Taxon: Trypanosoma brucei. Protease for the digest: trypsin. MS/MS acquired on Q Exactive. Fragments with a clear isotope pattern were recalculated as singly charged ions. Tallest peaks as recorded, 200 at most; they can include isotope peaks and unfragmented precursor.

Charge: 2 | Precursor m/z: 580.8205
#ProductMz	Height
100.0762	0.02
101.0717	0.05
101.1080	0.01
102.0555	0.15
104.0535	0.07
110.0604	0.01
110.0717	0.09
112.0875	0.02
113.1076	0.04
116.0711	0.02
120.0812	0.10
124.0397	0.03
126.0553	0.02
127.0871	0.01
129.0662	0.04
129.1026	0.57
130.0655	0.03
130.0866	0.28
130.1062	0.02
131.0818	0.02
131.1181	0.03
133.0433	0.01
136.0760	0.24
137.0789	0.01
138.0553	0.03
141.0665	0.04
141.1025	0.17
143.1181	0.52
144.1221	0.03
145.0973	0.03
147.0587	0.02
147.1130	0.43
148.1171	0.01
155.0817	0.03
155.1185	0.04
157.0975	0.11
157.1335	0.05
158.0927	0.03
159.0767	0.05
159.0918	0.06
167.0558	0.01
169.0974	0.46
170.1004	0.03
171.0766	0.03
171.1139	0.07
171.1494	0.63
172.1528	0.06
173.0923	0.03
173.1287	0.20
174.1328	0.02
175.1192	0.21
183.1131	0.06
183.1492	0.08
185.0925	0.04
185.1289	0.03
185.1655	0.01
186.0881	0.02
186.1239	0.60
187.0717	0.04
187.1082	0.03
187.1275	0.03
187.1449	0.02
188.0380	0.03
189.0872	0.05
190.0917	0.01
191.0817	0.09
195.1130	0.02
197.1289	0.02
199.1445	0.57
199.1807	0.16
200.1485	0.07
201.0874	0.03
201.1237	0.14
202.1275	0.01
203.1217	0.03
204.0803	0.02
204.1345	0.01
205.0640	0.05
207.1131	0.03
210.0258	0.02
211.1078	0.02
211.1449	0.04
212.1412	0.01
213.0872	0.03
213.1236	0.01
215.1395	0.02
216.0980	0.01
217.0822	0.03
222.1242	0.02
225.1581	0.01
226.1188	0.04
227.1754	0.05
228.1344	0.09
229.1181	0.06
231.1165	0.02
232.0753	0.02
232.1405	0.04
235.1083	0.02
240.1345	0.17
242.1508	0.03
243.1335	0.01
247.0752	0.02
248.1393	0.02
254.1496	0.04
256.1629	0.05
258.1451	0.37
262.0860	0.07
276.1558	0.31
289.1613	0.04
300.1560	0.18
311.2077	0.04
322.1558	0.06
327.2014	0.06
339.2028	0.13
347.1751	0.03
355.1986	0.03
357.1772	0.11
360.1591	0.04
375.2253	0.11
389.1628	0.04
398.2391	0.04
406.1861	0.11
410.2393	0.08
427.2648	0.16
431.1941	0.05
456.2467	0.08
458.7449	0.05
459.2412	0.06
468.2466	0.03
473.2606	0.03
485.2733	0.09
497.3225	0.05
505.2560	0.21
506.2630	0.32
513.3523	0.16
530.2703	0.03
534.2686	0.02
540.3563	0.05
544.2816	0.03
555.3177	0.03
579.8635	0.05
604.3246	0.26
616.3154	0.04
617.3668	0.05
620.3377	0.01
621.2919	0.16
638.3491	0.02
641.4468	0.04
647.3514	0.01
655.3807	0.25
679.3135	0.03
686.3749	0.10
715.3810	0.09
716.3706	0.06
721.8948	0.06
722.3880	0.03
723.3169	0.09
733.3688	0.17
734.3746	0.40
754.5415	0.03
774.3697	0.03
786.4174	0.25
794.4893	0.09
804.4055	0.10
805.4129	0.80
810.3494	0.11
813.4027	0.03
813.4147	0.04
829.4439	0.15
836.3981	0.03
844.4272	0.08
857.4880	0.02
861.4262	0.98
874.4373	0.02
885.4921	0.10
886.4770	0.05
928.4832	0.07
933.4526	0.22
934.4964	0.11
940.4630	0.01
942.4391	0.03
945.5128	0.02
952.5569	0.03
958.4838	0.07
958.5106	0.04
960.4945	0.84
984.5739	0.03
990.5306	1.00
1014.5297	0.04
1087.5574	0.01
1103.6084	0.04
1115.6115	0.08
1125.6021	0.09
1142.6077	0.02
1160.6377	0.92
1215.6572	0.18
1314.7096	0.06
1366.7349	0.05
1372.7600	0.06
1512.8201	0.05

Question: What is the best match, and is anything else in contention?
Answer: GIK[Carbamidomethyl]ALDMVEK (confidence 90%)

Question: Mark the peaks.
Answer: {"101.1080": "imm(K)", "102.0555": "imm(E)", "104.0535": "imm(M)", "129.1026": "y1-H2O", "130.0866": "y1-NH3", "130.1062": "y1-H2O isotope", "143.1181": "a2", "144.1221": "a2 isotope", "147.1130": "y1", "148.1171": "y1 isotope", "171.1139": "b2", "258.1451": "y2-H2O", "276.1558": "y2", "300.1560": "internal ALD", "339.2028": "b3-NH3", "360.1591": "internal LDM", "375.2253": "y3", "410.2393": "b4-NH3", "427.2648": "b4", "431.1941": "internal ALDM", "485.2733": "internal K[Carbamidomethyl]ALD", "506.2630": "y4", "540.3563": "b5", "621.2919": "y5", "638.3491": "b6-NH3", "655.3807": "b6", "716.3706": "y6-H2O", "734.3746": "y6", "786.4174": "b7", "805.4129": "y7", "857.4880": "a8", "885.4921": "b8", "990.5306": "y8", "1014.5297": "b9", "1103.6084": "y9", "1160.6377": "precursor"}

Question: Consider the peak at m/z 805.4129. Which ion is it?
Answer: Peak m/z 805.4129 -> y7: the last 7 residues (ALDMVEK), charge 1+.

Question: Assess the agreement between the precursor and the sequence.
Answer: Calculation gives m/z 580.8208, hence an error of -0.6 ppm.